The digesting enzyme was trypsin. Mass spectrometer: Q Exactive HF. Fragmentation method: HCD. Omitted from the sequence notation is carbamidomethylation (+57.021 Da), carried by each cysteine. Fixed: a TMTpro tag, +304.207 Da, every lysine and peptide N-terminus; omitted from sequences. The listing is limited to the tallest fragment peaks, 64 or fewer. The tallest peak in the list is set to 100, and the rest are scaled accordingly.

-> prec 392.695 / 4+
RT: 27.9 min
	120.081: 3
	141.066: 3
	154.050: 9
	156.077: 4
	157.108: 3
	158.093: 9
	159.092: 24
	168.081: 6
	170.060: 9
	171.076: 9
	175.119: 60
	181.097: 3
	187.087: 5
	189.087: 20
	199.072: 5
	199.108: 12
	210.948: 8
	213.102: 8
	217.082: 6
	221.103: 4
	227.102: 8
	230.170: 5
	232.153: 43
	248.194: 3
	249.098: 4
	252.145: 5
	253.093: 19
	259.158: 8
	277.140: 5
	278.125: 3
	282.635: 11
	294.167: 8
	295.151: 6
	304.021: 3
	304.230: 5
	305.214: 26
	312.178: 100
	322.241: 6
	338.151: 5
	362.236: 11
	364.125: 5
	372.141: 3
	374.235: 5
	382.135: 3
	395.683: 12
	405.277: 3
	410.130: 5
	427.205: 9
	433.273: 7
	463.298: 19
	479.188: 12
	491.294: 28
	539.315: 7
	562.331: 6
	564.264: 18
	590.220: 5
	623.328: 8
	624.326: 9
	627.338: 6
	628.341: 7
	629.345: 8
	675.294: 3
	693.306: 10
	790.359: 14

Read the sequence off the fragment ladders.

Precursor m/z 392.695 at 4+ works out to 1566.751 Da neutral mass.

The y series goes from the C-terminus, and its starting value is water plus a proton (19.018):
y1 175.119: +156.101 = R
y2 312.178: +137.059 = H
y3 427.205: +115.027 = D
y4 564.264: +137.059 = H
y5 693.306: +129.042 = E
y6 790.359: +97.053 = P
Intact peptide (MH+) less the final y ion: 777.40 = an open gap

b ladder as read from the N-terminus, with a proton (1.007) as the base:
b1 491.294: +490.287 = W with the terminal +304.21
b2 562.331: +71.037 = A

From b 562.331, y 790.359 and the neutral mass: 216.08 = a gap that fits D + T, or E + S (order open)

Partial sequence: WA<gap 216.08>PEHDHR.

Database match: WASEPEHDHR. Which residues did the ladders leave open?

SE accounts for the 216.08 gap (calc. 216.075).
Whole peptide: calculated 1566.750 Da, measured 1566.751.

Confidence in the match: confident
Assignments:
y(1) +R 175.12
y(2) +H 312.18
y(3) +D 427.21
y(4) +H 564.26
y(4)^2 282.64
y(5) +E 693.31
y(6) +P 790.36
y(6)^2 395.68
b(1) +W 491.29
b(2) +A 562.33
y(1)-H2O 157.11
y(1)-NH3 158.09
y(2)-H2O 294.17
y(2)-NH3 295.15
y(5)-H2O 675.29
y(5)-H2O^2 338.15
a(1) 463.30
internal-SE-CO 189.09
internal-SE-H2O 199.07
internal-EP-CO 199.11
internal-SE 217.08
internal-EP 227.10
internal-HD 253.09
internal-EHD-H2O 364.13
internal-EHD 382.14
internal-PEHD 479.19
imm W 159.09
intact tag 305.21